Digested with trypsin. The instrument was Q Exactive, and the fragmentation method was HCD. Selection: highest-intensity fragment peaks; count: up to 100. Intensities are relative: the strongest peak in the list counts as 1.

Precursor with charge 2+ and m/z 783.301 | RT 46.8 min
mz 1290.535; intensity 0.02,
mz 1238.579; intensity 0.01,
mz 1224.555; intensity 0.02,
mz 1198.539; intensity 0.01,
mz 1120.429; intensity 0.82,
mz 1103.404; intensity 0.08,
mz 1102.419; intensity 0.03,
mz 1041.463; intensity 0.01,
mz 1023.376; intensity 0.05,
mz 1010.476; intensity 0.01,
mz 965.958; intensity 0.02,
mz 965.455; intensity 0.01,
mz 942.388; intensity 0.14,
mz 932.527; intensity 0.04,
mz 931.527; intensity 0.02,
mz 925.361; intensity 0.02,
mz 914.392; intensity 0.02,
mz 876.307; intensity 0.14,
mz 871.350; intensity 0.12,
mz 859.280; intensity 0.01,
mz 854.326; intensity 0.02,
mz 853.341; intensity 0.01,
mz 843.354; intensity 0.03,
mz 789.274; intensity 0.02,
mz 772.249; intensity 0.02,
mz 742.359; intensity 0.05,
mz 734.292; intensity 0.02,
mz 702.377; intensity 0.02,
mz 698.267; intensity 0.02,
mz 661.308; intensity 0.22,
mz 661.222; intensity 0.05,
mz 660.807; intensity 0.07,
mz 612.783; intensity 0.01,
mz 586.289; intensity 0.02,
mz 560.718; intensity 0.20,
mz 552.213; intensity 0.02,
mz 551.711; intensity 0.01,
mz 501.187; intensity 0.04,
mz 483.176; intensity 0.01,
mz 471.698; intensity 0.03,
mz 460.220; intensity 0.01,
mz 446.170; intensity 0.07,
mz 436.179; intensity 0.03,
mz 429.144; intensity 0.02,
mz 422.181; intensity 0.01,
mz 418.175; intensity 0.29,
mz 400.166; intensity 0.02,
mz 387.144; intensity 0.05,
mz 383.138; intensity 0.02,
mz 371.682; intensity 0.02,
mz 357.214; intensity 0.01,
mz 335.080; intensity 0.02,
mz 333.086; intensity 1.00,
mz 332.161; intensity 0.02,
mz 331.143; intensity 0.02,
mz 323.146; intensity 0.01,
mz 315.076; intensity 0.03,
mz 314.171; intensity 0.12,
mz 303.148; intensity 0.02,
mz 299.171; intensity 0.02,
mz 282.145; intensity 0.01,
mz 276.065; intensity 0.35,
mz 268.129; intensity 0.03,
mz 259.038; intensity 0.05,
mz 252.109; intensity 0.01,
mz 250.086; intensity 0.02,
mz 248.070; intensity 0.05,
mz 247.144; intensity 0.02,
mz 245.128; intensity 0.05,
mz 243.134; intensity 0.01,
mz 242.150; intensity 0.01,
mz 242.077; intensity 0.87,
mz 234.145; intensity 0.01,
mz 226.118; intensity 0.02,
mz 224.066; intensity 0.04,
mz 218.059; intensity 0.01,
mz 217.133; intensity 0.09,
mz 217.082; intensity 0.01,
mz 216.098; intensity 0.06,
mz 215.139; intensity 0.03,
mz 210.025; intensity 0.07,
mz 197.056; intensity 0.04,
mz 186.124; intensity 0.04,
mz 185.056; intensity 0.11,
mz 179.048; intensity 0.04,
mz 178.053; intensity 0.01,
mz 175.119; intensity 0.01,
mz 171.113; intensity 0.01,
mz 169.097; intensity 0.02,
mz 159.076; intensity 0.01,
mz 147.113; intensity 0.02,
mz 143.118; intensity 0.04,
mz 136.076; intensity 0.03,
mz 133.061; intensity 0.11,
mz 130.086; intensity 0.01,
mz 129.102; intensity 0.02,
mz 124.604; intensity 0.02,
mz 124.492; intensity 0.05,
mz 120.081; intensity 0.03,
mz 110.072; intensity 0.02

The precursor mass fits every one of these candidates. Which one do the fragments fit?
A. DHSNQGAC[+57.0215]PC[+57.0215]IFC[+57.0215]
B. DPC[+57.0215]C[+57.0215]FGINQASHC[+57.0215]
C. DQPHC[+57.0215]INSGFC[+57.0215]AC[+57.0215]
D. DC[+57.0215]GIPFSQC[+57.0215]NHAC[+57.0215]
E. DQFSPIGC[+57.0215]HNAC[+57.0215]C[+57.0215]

The answer is DC[+57.0215]GIPFSQC[+57.0215]NHAC[+57.0215], option D.

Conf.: 0.99
Fragment matches:
179.048 y1
250.086 y2
387.144 y3
501.187 y4
661.222 y5
789.274 y6
876.307 y7
1023.376 y8
1120.429 y9
560.718 y9²⁺
1290.535 y11
276.065 b2
333.086 b3
446.170 b4
483.176 y4-H2O
772.249 y6-NH3
859.280 y7-NH3
1102.419 y9-H2O
1103.404 y9-NH3
551.711 y9-H2O²⁺
315.076 b3-H2O
248.070 a2
418.175 a4
143.118 internal GI-CO
171.113 internal GI
216.098 internal SQ
217.133 internal PF-CO
218.059 internal C[+57.0215]G
245.128 internal PF
252.109 internal NH
323.146 internal NHA
331.143 internal C[+57.0215]GI
332.161 internal PFS
460.220 internal PFSQ
734.292 internal PFSQC[+57.0215]N
110.072 imm. H
120.081 imm. F
552.213 y9-H2O²⁺ 13C